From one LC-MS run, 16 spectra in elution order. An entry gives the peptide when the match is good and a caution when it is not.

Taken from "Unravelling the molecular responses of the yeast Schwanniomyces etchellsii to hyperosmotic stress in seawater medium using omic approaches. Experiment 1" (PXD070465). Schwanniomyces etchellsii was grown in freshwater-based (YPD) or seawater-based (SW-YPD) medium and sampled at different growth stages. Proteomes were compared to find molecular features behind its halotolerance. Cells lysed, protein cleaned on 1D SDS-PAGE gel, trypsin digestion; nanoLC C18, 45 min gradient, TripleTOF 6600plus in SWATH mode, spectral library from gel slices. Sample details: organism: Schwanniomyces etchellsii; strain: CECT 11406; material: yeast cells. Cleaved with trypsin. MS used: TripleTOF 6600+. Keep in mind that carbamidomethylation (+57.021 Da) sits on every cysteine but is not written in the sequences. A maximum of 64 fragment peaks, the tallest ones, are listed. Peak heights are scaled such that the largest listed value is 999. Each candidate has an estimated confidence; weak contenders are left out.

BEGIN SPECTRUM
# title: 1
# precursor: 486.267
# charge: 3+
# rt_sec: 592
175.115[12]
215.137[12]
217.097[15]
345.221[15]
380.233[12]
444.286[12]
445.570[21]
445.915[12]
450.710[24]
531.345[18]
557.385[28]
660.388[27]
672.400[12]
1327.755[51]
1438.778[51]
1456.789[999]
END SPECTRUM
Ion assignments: 175.12 is y1; 215.14 is a2; 345.22 is y3; 444.29 is y4; 450.71 is b7++; 557.39 is y5; 672.40 is y6; 1327.76 is y11
Peptide matches: {"EIRDRDDLVVAR": 0.90}
Bonds covered: 6 of 11 | Residues whose order the peaks leave open: I2-D6, V10-A11

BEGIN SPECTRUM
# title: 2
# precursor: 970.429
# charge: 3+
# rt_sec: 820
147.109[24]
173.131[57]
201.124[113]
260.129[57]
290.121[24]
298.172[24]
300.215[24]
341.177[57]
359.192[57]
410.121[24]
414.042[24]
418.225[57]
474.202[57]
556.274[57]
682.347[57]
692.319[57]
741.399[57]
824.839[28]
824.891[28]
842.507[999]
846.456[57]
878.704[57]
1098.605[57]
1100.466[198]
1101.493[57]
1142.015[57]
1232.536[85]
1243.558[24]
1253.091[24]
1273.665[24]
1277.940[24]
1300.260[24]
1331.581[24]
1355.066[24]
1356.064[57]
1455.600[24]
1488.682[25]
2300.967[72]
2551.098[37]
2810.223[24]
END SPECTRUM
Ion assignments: 173.13 is a2; 201.12 is b2; 341.18 is b4-H2O; 359.19 is b4; 692.32 is b7-H2O; 1100.47 is y18++; 1142.02 is y19-H2O++; 1232.54 is y20++; 1355.07 is y23++; 2300.97 is y19; 2551.10 is y21; 2810.22 is y24
Peptide matches: {"VTGTSYTPEEDDEFHDSVEQQPDRK": 0.90}
Bonds covered: 6 of 24 | Residues whose order the peaks leave open: G3-T4, P8-K25

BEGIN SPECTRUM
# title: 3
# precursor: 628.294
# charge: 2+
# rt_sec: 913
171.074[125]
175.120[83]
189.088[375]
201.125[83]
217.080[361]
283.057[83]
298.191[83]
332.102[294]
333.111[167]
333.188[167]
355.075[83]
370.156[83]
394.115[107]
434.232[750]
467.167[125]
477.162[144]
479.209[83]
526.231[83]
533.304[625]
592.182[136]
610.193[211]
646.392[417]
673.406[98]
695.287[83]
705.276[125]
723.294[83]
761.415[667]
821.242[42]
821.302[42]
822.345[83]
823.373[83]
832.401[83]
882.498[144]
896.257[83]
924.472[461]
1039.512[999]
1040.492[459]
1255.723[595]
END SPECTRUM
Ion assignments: 175.12 is y1; 189.09 is a2; 201.13 is VT internal; 217.08 is b2; 332.10 is b3; 333.19 is y3; 434.23 is y4; 477.16 is b4-H2O; 533.30 is y5; 592.18 is b5-H2O; 610.19 is b5; 646.39 is y6; 695.29 is a6; 705.28 is b6-H2O; 723.29 is b6; 761.42 is y7; 822.35 is b7; 924.47 is y8; 1039.51 is y9
Peptide matches: {"SEDYDIVTGTR": 0.99}
Bonds covered: 8 of 10 | Residues whose order the peaks leave open: S1-E2, G9-T10

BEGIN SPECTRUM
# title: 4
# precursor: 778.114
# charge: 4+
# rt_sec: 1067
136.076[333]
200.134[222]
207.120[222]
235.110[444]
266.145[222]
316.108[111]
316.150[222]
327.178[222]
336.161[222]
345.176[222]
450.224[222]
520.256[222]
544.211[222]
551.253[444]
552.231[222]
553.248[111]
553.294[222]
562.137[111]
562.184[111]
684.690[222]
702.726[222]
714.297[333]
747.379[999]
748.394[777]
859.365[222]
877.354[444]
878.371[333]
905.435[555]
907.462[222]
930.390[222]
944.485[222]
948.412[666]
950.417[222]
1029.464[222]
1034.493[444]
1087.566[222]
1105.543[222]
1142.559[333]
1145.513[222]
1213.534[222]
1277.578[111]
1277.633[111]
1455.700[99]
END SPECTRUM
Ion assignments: 136.08 is immonium Y; 235.11 is b2; 336.16 is b3; 345.18 is y3-H2O; 450.22 is y4; 747.38 is y7; 859.37 is b8-H2O; 877.35 is b8; 930.39 is b9-H2O; 948.41 is b9; 1034.49 is y10; 1105.54 is y11; 1213.53 is b12-H2O; 1277.63 is y13
Peptide matches: {"AYTEDPEAAPVSESVGTQTAAESAPVTSESK": 0.90}
Bonds covered: 9 of 30 | Residues whose order the peaks leave open: A1-Y2, E4-A8, P10-Q18, T19-A20, E22-A24, P25-T27, S28-K31

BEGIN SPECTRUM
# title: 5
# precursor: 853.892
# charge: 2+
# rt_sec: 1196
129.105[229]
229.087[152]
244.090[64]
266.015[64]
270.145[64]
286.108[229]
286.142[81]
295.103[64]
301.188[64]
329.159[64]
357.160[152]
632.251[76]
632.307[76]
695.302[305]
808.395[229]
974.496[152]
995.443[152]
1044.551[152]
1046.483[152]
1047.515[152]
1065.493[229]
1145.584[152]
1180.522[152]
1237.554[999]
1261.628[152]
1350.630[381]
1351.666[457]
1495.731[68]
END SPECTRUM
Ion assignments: 286.11 is b3; 301.19 is y3; 695.30 is y6; 808.40 is y7; 995.44 is b10-NH3; 1065.49 is y9; 1180.52 is y10; 1237.55 is y11; 1350.63 is y12
Peptide matches: {"NNGAIGDEQIFSCGPK": 0.90}
Bonds covered: 8 of 15 | Residues whose order the peaks leave open: N1-G3, E8-Q9, F11-C13, G14-K16

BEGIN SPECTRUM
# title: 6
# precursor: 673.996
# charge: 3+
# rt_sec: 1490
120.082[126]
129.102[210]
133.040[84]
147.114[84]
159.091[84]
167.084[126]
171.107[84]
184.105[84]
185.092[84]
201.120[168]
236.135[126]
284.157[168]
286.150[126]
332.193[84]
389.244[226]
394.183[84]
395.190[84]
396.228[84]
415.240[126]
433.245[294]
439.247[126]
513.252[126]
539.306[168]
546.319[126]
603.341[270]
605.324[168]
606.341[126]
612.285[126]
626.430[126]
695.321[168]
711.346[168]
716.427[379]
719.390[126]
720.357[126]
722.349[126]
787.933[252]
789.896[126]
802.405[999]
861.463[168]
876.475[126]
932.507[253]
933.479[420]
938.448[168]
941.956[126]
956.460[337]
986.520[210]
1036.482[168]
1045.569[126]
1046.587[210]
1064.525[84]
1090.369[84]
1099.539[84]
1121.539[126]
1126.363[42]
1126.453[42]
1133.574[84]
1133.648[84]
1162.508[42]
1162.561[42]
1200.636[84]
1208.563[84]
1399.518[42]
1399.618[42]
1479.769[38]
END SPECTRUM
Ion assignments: 120.08 is immonium F; 389.24 is y3; 394.18 is b4; 603.34 is y5; 612.29 is b6; 711.35 is b7; 716.43 is y6; 876.48 is y7; 933.48 is y8; 938.45 is b10-H2O; 956.46 is b10; 1064.53 is y9; 1121.54 is y10; 1208.56 is y11; 1399.62 is b14-H2O
Peptide matches: {"ANHAFAVTSGMGCLDVITR": 0.99}
Bonds covered: 11 of 18 | Residues whose order the peaks leave open: A1-A4, F5-A6, D15-V16, I17-R19

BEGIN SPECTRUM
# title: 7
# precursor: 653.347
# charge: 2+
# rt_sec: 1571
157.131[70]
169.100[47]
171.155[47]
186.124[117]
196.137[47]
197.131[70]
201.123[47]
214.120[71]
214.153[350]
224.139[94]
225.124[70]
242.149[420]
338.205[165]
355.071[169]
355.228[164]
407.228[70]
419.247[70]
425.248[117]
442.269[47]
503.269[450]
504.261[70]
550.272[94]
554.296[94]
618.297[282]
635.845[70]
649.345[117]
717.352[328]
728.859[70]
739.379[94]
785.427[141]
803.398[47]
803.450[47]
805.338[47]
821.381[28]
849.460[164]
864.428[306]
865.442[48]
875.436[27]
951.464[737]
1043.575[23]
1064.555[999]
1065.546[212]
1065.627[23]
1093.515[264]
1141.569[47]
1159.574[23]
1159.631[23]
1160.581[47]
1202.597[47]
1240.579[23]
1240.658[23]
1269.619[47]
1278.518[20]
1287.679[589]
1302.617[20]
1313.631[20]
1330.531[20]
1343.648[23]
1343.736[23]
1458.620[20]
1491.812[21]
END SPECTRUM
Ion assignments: 201.12 is LS internal; 214.15 is a2; 224.14 is b2-H2O; 225.12 is b2-NH3; 242.15 is b2; 338.21 is b3-NH3; 355.23 is b3; 442.27 is b4; 503.27 is y4; 618.30 is y5; 717.35 is y6; 785.43 is b7-H2O; 864.43 is y7; 951.46 is y8; 1064.56 is y9; 1141.57 is b10-H2O; 1159.57 is b10; 1159.63 is y10-H2O; 1160.58 is y10-NH3
Peptide matches: {"QILSFVDPCVK": 0.99}
Bonds covered: 7 of 10 | Residues whose order the peaks leave open: Q1-I2, P8-V10

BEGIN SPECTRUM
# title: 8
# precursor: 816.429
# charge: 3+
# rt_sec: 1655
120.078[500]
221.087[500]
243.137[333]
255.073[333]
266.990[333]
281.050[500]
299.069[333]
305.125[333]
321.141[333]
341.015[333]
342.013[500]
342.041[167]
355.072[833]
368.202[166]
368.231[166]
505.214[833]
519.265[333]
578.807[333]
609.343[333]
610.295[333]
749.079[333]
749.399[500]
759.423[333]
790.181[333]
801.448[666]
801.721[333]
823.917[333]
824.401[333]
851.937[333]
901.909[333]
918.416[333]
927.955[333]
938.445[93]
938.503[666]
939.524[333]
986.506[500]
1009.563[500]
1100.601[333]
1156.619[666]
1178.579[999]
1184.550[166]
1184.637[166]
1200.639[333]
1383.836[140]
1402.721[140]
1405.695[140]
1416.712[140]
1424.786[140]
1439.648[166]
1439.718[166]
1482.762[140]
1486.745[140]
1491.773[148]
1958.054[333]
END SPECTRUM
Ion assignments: 120.08 is immonium F; 578.81 is y10++; 801.45 is y7; 823.92 is b15++; 918.42 is b9; 938.50 is y8; 1009.56 is y9; 1156.62 is y10; 1178.58 is b11; 1491.77 is b14-H2O; 1958.05 is y17
Peptide matches: {"SDTSVDKNAFIIFAHGSLIQQR": 0.90}
Bonds covered: 7 of 21 | Residues whose order the peaks leave open: S1-V5, D6-A9, F10-I11, G16-R22

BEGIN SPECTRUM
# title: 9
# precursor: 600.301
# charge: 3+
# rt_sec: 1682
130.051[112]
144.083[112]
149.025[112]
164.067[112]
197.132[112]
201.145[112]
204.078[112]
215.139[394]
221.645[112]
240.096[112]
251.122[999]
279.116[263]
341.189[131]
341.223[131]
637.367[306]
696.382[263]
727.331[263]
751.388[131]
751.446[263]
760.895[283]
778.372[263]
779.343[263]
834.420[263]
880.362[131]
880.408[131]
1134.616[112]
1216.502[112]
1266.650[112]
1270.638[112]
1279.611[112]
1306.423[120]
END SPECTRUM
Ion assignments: 251.12 is a2; 279.12 is b2; 696.38 is y12++; 760.90 is y13++; 778.37 is b7; 834.42 is y14++; 1134.62 is y9
Peptide matches: {"MFELSGLNFECVPKK": 0.90}
Bonds covered: 5 of 14 | Residues whose order the peaks leave open: L4-G6, N8-K15

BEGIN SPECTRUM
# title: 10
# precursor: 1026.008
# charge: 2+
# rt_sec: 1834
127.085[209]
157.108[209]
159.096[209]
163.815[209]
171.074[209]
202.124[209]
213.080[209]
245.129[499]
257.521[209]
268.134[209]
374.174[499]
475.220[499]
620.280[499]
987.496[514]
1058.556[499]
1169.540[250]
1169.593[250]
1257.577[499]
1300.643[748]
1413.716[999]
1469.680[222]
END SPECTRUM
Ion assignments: 157.11 is y1-H2O; 245.13 is b2; 374.17 is b3; 475.22 is b4; 620.28 is b5-H2O; 987.50 is y8; 1058.56 is y9; 1169.59 is y10-NH3; 1300.64 is y11; 1413.72 is y12
Peptide matches: {"MIETYINQADNLEEIVR": 0.90}
Bonds covered: 7 of 16 | Residues whose order the peaks leave open: M1-I2, N7-Q8, D10-R17

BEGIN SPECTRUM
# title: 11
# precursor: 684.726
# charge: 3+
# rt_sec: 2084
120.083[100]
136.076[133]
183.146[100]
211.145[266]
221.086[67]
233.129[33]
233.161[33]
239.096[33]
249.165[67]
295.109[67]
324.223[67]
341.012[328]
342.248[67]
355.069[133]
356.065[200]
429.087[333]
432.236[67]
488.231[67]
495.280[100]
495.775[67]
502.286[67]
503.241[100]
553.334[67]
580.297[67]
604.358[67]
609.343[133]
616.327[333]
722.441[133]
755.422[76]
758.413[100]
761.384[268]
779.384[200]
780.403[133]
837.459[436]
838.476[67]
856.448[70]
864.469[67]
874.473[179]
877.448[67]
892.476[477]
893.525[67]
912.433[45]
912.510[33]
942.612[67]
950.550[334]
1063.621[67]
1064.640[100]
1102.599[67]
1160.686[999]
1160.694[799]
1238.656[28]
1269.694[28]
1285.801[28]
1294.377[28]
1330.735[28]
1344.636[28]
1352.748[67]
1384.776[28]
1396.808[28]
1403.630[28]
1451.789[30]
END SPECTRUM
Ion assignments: 136.08 is immonium Y; 249.17 is a2; 722.44 is y6; 761.38 is b7-H2O; 779.38 is b7; 837.46 is y7; 874.47 is b8-H2O; 892.48 is b8; 950.55 is y8; 1063.62 is y9; 1102.60 is b10; 1160.69 is y10; 1330.74 is b12
Peptide matches: {"YLKGDTTIPLIDIVSIYK": 0.90}
Bonds covered: 6 of 17 | Residues whose order the peaks leave open: Y1-T7, I13-K18

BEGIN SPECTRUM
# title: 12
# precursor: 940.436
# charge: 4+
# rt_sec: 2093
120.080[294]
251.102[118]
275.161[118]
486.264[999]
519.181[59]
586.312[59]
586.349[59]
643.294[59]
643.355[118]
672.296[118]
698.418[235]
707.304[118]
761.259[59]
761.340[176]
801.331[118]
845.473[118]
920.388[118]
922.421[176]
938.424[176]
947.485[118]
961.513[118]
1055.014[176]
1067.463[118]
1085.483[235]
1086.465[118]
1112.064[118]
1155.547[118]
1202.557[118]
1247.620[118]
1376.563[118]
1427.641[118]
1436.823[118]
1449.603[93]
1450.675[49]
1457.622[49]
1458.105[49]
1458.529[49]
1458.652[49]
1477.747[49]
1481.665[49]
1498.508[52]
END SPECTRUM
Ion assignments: 120.08 is immonium F; 251.10 is YS internal; 486.26 is y4; 698.42 is y6; 845.47 is y7; 938.42 is b8; 1055.01 is y18++; 1067.46 is b9-H2O; 1085.48 is b9; 1457.62 is b25++
Peptide matches: {"YPNFTVTDFYSDAENSNRLQSSDFDFIVPNQK": 0.60, "something else": 0.40}

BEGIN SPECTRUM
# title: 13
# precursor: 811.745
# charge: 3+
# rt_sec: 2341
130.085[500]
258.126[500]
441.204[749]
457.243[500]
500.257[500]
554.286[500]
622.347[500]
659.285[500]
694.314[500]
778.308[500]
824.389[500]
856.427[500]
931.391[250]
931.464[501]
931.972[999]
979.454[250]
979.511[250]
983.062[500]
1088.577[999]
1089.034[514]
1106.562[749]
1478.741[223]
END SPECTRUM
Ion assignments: 130.09 is y1-NH3; 258.13 is b2; 457.24 is y3; 856.43 is y7; 931.46 is y16++; 931.97 is y16++ iso1; 979.51 is y17-NH3++; 1088.58 is y19++; 1106.56 is y9
Peptide matches: {"AWNSLISALQQDIHANDVYFK": 0.90}
Bonds covered: 5 of 20 | Residues whose order the peaks leave open: A1-W2, N3-L5, I6-D12, I13-H14, A15-V18, Y19-K21

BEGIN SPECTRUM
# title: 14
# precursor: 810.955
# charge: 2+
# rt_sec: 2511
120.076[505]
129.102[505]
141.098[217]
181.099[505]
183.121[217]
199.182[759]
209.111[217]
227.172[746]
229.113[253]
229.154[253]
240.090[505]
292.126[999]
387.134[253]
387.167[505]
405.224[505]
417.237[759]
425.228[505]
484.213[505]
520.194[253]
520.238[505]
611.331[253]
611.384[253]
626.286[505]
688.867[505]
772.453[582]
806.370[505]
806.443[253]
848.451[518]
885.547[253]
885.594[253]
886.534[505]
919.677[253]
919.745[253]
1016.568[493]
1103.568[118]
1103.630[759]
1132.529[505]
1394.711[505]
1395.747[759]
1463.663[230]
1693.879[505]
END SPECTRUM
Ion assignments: 199.18 is a2; 227.17 is b2; 417.24 is y3; 688.87 is y11-H2O++; 772.45 is y6; 885.55 is y7; 1016.57 is y8; 1103.63 is y9; 1394.71 is y11
Peptide matches: {"LIYQSMLEILELR": 0.90}
Bonds covered: 6 of 12 | Residues whose order the peaks leave open: Y3-Q4, E8-L10, E11-R13

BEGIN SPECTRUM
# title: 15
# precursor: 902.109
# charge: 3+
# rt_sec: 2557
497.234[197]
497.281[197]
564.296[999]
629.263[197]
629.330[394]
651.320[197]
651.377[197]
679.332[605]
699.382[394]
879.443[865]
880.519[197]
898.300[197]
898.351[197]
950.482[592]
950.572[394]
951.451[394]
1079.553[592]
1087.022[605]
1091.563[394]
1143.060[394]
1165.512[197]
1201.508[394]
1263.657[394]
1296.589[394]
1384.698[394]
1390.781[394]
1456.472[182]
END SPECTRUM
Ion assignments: 564.30 is y6; 679.33 is y7; 879.44 is y9; 950.48 is y10; 1201.51 is b10; 1296.59 is b11-H2O
Peptide matches: {"GEPSWEEWTVLQAIQASLDSGTTAK": 0.60, "something else": 0.40}

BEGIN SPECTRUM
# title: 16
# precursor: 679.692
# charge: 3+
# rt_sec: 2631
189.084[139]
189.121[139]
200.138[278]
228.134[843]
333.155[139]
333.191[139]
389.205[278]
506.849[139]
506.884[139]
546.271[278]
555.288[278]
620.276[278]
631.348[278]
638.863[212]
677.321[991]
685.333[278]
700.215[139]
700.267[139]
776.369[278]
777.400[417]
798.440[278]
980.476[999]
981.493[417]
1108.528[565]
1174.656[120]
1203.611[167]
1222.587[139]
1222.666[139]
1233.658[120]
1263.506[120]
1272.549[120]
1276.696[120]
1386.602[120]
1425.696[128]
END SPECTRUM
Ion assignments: 200.14 is a2; 228.13 is b2; 333.16 is QGF internal; 389.21 is SSIT internal; 677.32 is y6; 798.44 is b8-H2O; 980.48 is y9; 1108.53 is y10; 1203.61 is y11-H2O
Peptide matches: {"NISSITSILQGFVNSATRE": 0.60, "something else": 0.40}